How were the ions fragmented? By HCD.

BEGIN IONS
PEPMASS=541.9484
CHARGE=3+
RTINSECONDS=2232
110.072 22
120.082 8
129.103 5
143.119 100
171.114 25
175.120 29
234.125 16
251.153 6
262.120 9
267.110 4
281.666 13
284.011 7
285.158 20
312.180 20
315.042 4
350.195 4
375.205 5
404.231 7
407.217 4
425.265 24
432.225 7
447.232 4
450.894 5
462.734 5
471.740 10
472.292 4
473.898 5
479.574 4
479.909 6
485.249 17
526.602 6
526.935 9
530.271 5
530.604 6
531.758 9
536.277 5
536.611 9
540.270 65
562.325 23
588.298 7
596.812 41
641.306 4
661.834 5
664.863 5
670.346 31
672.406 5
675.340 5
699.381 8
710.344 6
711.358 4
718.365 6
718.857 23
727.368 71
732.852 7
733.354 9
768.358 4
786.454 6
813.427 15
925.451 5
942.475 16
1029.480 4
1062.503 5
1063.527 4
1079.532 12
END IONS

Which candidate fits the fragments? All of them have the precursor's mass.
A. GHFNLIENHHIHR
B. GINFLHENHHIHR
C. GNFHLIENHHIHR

Select B (GINFLHENHHIHR). The number of matched b and y ions is 14 for A, 21 for B and 14 for C.

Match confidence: 99%
Annotation: 175.12 (y1); 312.18 (y2); 425.27 (y3); 562.33 (y4); 281.67 (y4(2+)); 699.38 (y5); 350.20 (y5(2+)); 813.43 (y6); 407.22 (y6(2+)); 942.48 (y7); 471.74 (y7(2+)); 1079.53 (y8); 540.27 (y8(2+)); 596.81 (y9(2+)); 670.35 (y10(2+)); 447.23 (y10(3+)); 727.37 (y11(2+)); 485.25 (y11(3+)); 171.11 (b2); 285.16 (b3); 432.23 (b4); 925.45 (b8); 531.76 (b9(2+)); 462.73 (y7-H2O(2+)); 588.30 (y9-NH3(2+)); 661.83 (y10-NH3(2+)); 718.37 (y11-H2O(2+)); 718.86 (y11-NH3(2+)); 143.12 (a2); 404.23 (a4); 536.28 (p-NH3(3+)); 234.13 (internal NF-CO); 251.15 (internal LH); 262.12 (internal NF); 267.11 (internal HE); 375.21 (internal INF); 110.07 (H immonium); 120.08 (F immonium); 536.61 (p-NH3(3+) isotope)